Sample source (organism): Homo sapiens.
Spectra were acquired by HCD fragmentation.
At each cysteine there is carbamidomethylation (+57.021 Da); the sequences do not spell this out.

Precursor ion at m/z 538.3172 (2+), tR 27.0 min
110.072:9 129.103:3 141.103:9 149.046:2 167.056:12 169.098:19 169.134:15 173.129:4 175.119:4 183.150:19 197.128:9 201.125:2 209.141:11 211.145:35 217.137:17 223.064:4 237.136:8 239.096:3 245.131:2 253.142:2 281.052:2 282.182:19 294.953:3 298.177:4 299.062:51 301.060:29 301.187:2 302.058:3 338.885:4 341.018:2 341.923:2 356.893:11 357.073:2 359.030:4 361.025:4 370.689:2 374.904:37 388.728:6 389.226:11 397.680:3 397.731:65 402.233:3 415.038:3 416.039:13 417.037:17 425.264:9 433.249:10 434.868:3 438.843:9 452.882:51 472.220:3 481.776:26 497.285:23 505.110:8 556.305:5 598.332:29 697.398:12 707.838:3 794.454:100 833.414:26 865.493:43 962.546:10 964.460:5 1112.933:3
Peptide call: LPAPVTPQPR
Confidence in the match: 99%
PTMs: none | Calculated mass: 1074.6186 Da | Precursor mass error: +1.2 ppm | Backbone bonds with an ion: 7 of 9 | Order not fixed by the main ion series: P7-P9
Identified fragments:
141.103  PA-28 internal
169.098  PA internal
169.134  PV-28 internal
173.129  VT-28 internal
175.119  y1
183.150  a2
197.128  PV internal
201.125  VT internal
211.145  b2
282.182  b3
298.177  PVT internal
388.728  y7-18^2+
397.731  y7^2+
433.249  y8^2+
481.776  y9^2+
497.285  y4
598.332  y5
697.398  y6
794.454  y7
865.493  y8
962.546  y9